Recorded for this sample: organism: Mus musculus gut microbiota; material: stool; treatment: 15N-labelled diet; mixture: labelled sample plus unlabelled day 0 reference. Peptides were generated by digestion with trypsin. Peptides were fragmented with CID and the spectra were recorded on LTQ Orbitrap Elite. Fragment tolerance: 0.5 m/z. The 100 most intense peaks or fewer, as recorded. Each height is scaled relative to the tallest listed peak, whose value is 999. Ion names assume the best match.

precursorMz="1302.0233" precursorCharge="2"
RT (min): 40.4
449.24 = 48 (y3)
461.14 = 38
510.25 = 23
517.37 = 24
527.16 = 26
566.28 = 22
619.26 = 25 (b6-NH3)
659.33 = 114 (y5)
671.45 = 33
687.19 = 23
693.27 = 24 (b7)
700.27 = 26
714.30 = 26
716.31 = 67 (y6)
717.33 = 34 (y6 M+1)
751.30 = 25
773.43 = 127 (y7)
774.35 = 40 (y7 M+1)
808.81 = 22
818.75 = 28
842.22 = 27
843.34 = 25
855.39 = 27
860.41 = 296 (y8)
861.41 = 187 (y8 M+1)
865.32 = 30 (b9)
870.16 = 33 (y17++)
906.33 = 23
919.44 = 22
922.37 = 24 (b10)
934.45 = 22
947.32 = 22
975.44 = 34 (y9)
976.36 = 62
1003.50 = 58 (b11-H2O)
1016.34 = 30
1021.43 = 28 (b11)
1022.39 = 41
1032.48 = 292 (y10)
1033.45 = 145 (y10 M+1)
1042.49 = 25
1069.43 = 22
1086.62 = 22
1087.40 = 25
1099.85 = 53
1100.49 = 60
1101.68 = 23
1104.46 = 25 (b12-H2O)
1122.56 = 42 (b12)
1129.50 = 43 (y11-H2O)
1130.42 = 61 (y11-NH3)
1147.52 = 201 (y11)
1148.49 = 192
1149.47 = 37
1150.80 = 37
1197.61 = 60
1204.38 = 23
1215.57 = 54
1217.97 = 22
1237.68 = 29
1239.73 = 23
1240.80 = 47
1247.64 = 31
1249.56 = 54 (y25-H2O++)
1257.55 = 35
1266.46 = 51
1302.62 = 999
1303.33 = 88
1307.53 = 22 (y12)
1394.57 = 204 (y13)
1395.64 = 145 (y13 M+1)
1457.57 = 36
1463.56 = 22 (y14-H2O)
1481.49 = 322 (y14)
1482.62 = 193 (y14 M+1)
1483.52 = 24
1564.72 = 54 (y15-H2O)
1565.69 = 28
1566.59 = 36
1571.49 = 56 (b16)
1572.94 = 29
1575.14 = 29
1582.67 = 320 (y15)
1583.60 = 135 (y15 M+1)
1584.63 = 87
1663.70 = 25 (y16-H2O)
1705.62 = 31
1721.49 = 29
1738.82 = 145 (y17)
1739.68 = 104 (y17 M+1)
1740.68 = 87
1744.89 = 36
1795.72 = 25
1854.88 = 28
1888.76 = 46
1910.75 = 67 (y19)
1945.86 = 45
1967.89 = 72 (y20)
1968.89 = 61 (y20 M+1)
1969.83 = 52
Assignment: SSMVC(cam)AGGDGVTSSC(cam)N(deam)GDSGGPLNC(cam)R - high
PTMs: carbamidomethylation on C5, carbamidomethylation on C15, deamidation on N16 and carbamidomethylation on C25
Elemental formula: C97H159N33O43S4
Calculated monoisotopic mass: 2602.0152 Da
Bond coverage: 16 of 25
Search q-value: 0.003
Observed mass: 2602.032 Da
Order not shown by the fragments: S1-A6, G8-D9, P22-L23, N24-R26